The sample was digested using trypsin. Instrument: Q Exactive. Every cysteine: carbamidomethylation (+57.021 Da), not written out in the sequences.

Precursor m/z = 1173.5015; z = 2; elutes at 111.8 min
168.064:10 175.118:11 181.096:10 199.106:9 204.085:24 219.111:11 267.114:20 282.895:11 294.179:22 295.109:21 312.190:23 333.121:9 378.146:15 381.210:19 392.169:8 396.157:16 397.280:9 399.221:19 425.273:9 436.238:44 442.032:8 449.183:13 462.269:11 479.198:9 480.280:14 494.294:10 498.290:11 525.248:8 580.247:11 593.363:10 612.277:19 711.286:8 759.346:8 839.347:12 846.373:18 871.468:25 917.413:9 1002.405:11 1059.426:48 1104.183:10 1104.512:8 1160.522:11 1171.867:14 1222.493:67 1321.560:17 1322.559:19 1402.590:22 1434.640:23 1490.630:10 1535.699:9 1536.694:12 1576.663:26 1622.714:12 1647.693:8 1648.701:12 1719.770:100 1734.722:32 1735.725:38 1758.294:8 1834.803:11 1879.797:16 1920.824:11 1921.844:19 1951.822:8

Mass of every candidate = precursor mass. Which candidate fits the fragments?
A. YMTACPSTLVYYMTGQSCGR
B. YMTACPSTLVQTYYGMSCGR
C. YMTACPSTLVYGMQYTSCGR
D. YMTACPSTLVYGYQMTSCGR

D

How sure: high
Annotated peaks: {"1719.77": "y15", "1222.49": "y10", "1059.43": "y9", "1434.64": "y12", "295.11": "b2", "267.11": "a2", "399.22": "internal PSTL", "1322.56": "y11 13C", "1321.56": "y11", "396.16": "b3", "1879.80": "y16", "378.15": "b3-H2O", "449.18": "b4-H2O", "839.35": "y7", "1536.69": "y13 13C", "1622.71": "y14", "498.29": "internal PSTLV", "1002.41": "y8", "580.25": "y5", "175.12": "y1", "479.20": "y4", "1535.70": "y13", "333.12": "internal TAC", "392.17": "y3", "711.29": "y6", "759.35": "y13-H2O++"}